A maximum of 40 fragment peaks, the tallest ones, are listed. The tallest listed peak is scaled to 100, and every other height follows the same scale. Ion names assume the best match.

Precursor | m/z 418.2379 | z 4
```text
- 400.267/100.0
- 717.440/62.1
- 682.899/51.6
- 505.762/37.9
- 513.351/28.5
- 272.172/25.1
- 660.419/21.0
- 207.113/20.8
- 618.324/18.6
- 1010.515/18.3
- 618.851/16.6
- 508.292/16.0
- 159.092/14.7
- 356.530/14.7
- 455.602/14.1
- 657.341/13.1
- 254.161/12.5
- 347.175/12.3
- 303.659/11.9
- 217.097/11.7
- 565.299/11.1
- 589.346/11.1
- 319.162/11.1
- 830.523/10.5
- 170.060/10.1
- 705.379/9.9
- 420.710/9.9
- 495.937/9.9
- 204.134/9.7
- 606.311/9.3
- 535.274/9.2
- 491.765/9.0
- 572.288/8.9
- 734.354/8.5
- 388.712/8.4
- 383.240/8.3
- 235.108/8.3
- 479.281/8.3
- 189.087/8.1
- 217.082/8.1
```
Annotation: {"a2": 207.113, "b2-H2O": 217.097, "b2": 235.108, "int. PR": 254.161, "y3-NH3": 383.240, "y3": 400.267, "b8^2": 420.710, "y12^3": 455.602, "y13^3": 479.281, "b10^2": 505.762, "y14^3": 508.292, "y4": 513.351, "int. PRHGS": 535.274, "y5": 660.419, "y12^2": 682.899, "y6": 717.440, "y7": 830.523, "b10": 1010.515}
Interpretation: FSAPRHGSLGFLPRK [0.99]
Modifications: none
Monoisotopic mass: 1668.9212 Da
Precursor mass error: +0.7 ppm
Bonds covered: 8 of 14
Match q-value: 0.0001

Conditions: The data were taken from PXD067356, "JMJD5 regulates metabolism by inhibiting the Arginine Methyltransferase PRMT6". Species in the dataset: Homo sapiens and Mus musculus. The sample: genotype: JMJD5 wild type. The peptides result from digestion with trypsin. Recorded with HCD fragmentation (instrument: Orbitrap Fusion Lumos).